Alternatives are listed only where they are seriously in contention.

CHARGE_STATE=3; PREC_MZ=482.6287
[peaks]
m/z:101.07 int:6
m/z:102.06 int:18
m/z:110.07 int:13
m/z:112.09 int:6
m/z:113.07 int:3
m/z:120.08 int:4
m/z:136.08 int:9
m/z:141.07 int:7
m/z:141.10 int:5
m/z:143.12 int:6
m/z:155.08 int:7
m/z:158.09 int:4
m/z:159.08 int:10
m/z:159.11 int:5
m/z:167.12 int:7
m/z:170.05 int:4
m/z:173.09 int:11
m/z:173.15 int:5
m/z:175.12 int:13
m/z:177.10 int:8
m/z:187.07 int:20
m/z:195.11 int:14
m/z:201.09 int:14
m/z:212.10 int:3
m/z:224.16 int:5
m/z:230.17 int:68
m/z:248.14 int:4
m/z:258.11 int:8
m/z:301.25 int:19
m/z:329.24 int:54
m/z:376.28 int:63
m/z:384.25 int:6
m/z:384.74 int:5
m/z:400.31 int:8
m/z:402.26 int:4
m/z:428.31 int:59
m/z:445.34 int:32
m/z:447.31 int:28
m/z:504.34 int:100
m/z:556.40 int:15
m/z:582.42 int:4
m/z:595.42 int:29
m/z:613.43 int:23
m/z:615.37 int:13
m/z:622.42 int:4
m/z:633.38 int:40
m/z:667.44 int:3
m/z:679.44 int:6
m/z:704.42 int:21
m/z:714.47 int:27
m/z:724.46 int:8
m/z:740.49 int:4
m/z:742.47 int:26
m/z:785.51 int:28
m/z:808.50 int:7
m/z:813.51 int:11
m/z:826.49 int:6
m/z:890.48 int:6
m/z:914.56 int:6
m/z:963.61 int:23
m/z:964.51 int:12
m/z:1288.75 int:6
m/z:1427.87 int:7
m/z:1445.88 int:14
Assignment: VVK[+229.1629]GEAEGAK[+229.1629] (confidence 99%)
Modified residues: a TMT 6/10/11-plex tag on K3 and a TMT 6/10/11-plex tag on K10
Molecular formula: C58[13C]8H114N14[15N]2O19
Matched intensity: 54%
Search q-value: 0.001
Source protein: Ribosome-recycling factor (frr, Q0KA19)
Residues: 117-126
Species: Cupriavidus necator
Observed mass: 1444.864 Da
Residues the ladder does not order: V1-K3
Labelled peaks: {"376.28": "y1", "447.31": "y2", "224.16": "y2^2", "504.34": "y3", "633.38": "y4", "704.42": "y5", "890.48": "y7", "556.40": "b3", "613.43": "b4", "742.47": "b5", "813.51": "b6", "615.37": "y4-18", "595.42": "b4-18", "724.46": "b5-18", "714.47": "a5", "785.51": "a6", "1445.88": "precursor", "258.11": "internal GEA", "102.06": "Imm-E", "230.17": "tag ion"}

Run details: Species sampled: Cupriavidus necator H16. Sample conditions: strain: H16; material: cells. The peptides result from digestion with trypsin. The experiment used Q Exactive as its mass spectrometer. These are deconvoluted peaks, so an ion of higher charge, the precursor included, can appear at its 1+ m/z.